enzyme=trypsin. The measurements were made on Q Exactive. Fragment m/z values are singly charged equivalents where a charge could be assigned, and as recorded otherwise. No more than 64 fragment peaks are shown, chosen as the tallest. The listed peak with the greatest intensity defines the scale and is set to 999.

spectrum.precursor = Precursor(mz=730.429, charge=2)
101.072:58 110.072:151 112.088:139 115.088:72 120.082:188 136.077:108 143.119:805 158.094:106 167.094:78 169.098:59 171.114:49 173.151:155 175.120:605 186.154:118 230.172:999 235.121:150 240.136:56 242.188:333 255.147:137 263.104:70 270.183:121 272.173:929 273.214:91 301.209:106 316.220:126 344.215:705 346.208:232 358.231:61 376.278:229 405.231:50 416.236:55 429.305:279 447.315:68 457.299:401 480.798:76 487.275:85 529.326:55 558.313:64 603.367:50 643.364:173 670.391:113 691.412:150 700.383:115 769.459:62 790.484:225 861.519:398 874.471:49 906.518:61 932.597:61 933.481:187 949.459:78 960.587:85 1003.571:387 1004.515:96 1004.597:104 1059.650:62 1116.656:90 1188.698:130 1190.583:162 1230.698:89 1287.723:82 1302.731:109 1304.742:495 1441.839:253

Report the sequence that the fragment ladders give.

Precursor (2+) at m/z 730.429: neutral mass 1458.843 Da.

y series from the C-terminal end, starting value H2O + H+ (19.018):
y1 175.120: +156.102 = R
y2 272.173: +97.053 = P
y 670.391: +398.218 = an unread stretch
y 769.459: +99.068 = V
y 906.518: +137.059 = H
y 1003.571: +97.053 = P
y 1116.656: +113.085 = L/I
Going from the last y ion to the whole peptide (MH+): 343.19 = N with the terminal +229.16

b series, N-terminal end first, starting from the mass of a proton (1.007):
b1 344.215: +343.208 = N with the terminal +229.16
b2 457.299: +113.084 = L/I
b4 691.412: +234.113 = a gap that could be A + Y, or F + S, or H + P
b5 790.484: +99.072 = V
b6 861.519: +71.035 = A
b7 960.587: +99.068 = V
b8 1059.650: +99.063 = V
b9 1188.698: +129.048 = E
(MH+ - H2O) less the final b ion: 253.14 = a gap that could be P + R

The peptide in the match is (tmt)-NLPHVAVVEPR, at 1458.851 Da by calculation. The masses do not tell L from I, so that choice is not read from the ladders.

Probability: 0.90
Matched peaks:
H immonium 110.072
R-NH3 immonium 112.088
internal VA-CO 143.119
y1-NH3 158.094
internal VA 171.114
y1 175.120
tag ion 230.172
internal PH 235.121
y2-NH3 255.147
internal VAV 270.183
y2 272.173
a1 316.220
b1 344.215
a2 429.305
b2 457.299
b7++ 480.798
internal PHVAVV 603.367
y6 670.391
b4 691.412
y7 769.459
b5 790.484
b6 861.519
y8 906.518
a7 932.597
b7 960.587
y9 1003.571
b8 1059.650
y10 1116.656
b9 1188.698